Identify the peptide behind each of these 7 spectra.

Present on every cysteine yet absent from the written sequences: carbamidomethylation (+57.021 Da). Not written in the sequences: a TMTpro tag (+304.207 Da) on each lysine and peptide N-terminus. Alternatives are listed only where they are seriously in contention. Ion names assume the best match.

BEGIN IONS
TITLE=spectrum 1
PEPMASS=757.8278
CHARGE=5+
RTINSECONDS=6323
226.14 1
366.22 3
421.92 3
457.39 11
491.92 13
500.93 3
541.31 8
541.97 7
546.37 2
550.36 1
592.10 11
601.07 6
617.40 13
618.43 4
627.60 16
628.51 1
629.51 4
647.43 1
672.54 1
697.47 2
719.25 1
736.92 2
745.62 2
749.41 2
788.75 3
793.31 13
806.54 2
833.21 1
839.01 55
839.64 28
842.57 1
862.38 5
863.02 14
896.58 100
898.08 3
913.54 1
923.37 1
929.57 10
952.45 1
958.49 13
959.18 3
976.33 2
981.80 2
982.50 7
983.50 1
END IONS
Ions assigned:
mz,ion
839.01,y17^3
929.57,y20^3 +VTA
617.40,b3 +LQA
421.92,b5^2 +PQ
457.39,b6^2 +A
500.93,b7^2 +S
793.31,b13^2
982.50,b7-H2O
896.58,y19^3 or b6-NH3
958.49,y21^3 or b16^2
618.43,b3 13C
983.50,b7-H2O 13C
Peptide: LQAPQASVTAPSEQTTEFGIHKPHLGK
Match probability: 90%
Not ruled out: none close
Modified residues: only the fixed ones | Molecular formula: C151[13C]21H277N39[15N]6O49 | Calculated mass: 3784.1093 Da | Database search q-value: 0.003 | Stretches of unproven order: L1-A3, P4-Q5, V8-A10, P11-E13, Q14-K27

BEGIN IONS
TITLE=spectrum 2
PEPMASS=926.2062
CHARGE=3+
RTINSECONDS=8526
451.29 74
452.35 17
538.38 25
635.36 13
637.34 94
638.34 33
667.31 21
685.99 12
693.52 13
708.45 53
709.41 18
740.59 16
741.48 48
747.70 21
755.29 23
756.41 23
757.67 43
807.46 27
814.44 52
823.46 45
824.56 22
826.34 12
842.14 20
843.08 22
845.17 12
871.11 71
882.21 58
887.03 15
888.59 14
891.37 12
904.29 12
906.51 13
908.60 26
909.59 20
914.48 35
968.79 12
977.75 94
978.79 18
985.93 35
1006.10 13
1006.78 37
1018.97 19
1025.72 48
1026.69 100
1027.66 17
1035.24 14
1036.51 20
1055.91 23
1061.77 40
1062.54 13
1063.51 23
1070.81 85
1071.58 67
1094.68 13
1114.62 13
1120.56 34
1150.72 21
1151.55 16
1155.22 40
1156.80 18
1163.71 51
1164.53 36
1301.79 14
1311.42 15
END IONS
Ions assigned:
mz,ion
451.29,y1 +K
538.38,y2 +S
667.31,y3 +E
823.46,y5 +GV
1036.51,y7 +NV
693.52,b6^2
814.44,b8^2 +EL
871.11,b9^2 +L
977.75,b11^2 +NV
1006.10,b12^2 +G
1055.91,b13^2 +V
1120.56,b14^2 +E
1094.68,b4-H2O
968.79,b11-H2O^2
824.56,y5 13C
Peptide: FDKLCLELLNVGVESK
Match probability: 99%
Not ruled out: none close
Modified residues: only the fixed ones | Molecular formula: C107[13C]21H213N23[15N]6O35S | Calculated mass: 2775.6026 Da | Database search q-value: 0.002 | Stretches of unproven order: F1-L6, E7-L8, N10-V11

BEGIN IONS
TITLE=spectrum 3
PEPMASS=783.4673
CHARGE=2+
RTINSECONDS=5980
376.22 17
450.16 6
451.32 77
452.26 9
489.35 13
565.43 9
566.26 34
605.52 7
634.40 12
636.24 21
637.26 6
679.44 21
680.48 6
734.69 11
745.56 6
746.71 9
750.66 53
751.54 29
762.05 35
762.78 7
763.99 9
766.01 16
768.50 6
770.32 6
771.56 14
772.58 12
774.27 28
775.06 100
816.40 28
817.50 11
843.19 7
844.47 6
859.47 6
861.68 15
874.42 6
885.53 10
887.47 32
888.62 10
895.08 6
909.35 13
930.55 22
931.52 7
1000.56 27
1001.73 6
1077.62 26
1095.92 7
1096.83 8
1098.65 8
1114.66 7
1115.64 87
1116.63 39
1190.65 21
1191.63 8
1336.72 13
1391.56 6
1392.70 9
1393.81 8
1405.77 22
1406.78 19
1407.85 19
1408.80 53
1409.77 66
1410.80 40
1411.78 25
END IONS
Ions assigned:
mz,ion
451.32,y1 +K
566.26,y2 +D
679.44,y3 +I
816.40,y4 +H
930.55,y5 +N
1077.62,y6 +F
1190.65,y7 +L
376.22,b1 +A
489.35,b2 +L
636.24,b3 +F
887.47,b5 +NH
1000.56,b6 +I
1115.64,b7 +D
1098.65,b7-NH3
859.47,a5
774.27,prec-H2O^2
452.26,y1 13C
637.26,b3 13C
680.48,y3 13C
817.50,y4 13C
888.62,b5 13C
931.52,y5 13C
1001.73,b6 13C
1116.63,b7 13C
1191.63,y7 13C
Peptide: ALFNHIDK
Match probability: 99%
Not ruled out: none close
Modified residues: only the fixed ones | Molecular formula: C60[13C]14H118N14[15N]4O18 | Calculated mass: 1564.9223 Da | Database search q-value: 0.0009 | Stretches of unproven order: none

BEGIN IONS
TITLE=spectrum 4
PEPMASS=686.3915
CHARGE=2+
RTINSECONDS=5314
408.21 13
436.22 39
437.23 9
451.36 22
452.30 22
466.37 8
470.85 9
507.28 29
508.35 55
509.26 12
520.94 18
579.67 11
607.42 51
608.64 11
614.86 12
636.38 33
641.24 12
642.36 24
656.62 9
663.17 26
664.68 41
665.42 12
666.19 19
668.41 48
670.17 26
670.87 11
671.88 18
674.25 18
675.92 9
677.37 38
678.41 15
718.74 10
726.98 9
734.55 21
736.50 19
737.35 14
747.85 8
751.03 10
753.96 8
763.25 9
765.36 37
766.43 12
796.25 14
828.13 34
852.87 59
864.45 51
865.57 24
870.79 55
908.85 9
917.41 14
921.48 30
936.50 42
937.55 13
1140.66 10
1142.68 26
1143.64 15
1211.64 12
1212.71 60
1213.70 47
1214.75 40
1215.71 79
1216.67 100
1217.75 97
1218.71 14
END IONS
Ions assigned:
mz,ion
451.36,y1 +K
508.35,y2 +G
607.42,y3 +V
736.50,y4 +E
936.50,y6 +AE
436.22,b1 +M
507.28,b2 +A
636.38,b3 +E
765.36,b4 +E
864.45,b5 +V
921.48,b6 +G
408.21,a1
677.37,prec-H2O^2
437.23,b1 13C
509.26,y2 13C
766.43,b4 13C
937.55,y6 13C
Peptide: MAEEVGK
Match probability: 99%
Not ruled out: none close
Modified residues: only the fixed ones | Molecular formula: C47[13C]14H104N10[15N]4O18S | Calculated mass: 1370.7725 Da | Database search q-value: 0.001 | Stretches of unproven order: none

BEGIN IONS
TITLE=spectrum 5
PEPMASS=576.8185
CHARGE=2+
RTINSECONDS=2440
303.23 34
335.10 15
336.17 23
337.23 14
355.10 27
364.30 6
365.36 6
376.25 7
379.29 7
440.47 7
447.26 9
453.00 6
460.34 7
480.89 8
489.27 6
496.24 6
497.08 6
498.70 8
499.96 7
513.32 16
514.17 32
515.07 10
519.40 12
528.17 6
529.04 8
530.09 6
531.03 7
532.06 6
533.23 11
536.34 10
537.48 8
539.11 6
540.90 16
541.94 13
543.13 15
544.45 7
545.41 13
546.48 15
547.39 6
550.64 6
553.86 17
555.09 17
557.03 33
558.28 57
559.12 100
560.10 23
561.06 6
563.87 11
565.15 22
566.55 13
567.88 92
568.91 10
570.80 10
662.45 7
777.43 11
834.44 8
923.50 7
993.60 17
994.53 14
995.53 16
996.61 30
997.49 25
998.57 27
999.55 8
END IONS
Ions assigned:
mz,ion
777.43,y8
376.25,b1 +A
447.26,b2 +A
662.45,b4 +SQ
834.44,b6 +TA
567.88,prec-H2O^2
Peptide: AASQTAGSR
Match probability: 90%
Not ruled out: none close
Modified residues: only the fixed ones | Molecular formula: C40[13C]7H82N14[15N]2O17 | Calculated mass: 1151.6219 Da | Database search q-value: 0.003 | Stretches of unproven order: S3-Q4, T5-A6, G7-R9

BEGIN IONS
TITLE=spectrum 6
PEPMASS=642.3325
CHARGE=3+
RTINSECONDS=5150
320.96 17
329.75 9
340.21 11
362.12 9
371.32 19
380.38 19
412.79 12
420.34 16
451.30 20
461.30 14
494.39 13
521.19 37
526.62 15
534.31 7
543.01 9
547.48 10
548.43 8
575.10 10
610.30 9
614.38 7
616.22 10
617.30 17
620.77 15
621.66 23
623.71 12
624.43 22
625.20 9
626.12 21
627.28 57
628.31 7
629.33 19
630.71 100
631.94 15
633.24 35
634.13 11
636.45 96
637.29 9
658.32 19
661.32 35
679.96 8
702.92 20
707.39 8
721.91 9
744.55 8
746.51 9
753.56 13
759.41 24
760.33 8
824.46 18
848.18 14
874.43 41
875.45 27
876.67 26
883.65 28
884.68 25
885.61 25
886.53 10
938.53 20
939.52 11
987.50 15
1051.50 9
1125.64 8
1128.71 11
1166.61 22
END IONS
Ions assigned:
mz,ion
420.34,y4
521.19,y5 +T
658.32,y6 +H
759.41,y7 +T
380.38,y7^2
874.43,y8 +D
987.50,y9 +L
494.39,y9^2
633.24,y11^2 +YN
746.51,y13^2 +LN
547.48,b2 +EL
661.32,b3 +N
824.46,b4 +Y
938.53,b5 +N
1051.50,b6 +L
1166.61,b7 +D
702.92,b9^2 +TH
753.56,b10^2 +T
744.55,b10-H2O^2
329.75,y6^2 or y9^3
636.45,prec-H2O^3
760.33,y7 13C
875.45,y8 13C
939.52,b5 13C
Peptide: ELNYNLDTHTSTGR
Match probability: 99%
Not ruled out: none close
Modified residues: only the fixed ones | Molecular formula: C75[13C]7H130N22[15N]2O29 | Calculated mass: 1923.9611 Da | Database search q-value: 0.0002 | Stretches of unproven order: S11-R14

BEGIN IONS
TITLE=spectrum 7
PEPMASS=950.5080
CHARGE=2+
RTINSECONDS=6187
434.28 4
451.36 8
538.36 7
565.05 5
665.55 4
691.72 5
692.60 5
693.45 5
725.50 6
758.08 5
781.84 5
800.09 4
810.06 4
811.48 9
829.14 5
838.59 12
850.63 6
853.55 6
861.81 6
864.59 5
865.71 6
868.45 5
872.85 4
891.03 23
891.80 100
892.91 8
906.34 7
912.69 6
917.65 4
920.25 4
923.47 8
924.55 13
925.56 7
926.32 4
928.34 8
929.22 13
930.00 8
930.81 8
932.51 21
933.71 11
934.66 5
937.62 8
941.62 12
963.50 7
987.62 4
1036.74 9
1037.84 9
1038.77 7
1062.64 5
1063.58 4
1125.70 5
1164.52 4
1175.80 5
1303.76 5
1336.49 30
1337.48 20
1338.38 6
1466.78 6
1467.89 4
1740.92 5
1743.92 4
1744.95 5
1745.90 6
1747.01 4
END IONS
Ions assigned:
mz,ion
864.59,y7
963.50,y8 +V
1062.64,y9 +V
1175.80,y10 +L
1303.76,y11 +Q
1466.78,y12 +Y
434.28,b1 +E
725.50,b3 +YQ
838.59,b4 +L
937.62,b5 +V
1036.74,b6 +V
941.62,prec-H2O^2
1063.58,y9 13C
Peptide: EYQLVVQTTTEER
Match probability: 90%
Not ruled out: none close
Modified residues: only the fixed ones | Molecular formula: C76[13C]7H135N19[15N]2O29 | Calculated mass: 1898.9910 Da | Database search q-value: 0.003 | Stretches of unproven order: Q7-R13

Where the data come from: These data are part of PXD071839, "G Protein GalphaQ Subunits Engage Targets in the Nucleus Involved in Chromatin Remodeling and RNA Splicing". The sample material stems from Homo sapiens. Experimental condition: strain: HEK293A; material: cells; extract: streptavidin pulldown of biotinylated proteins; multiplexed conditions: Galphaq(Q209L)-TurboID, Galphaq(wild type)-TurboID, TurboID-CaaX control. Protease: trypsin. The spectra come from Orbitrap Fusion, and fragmentation was by CID. Expect fragment mass errors of up to 0.5 m/z.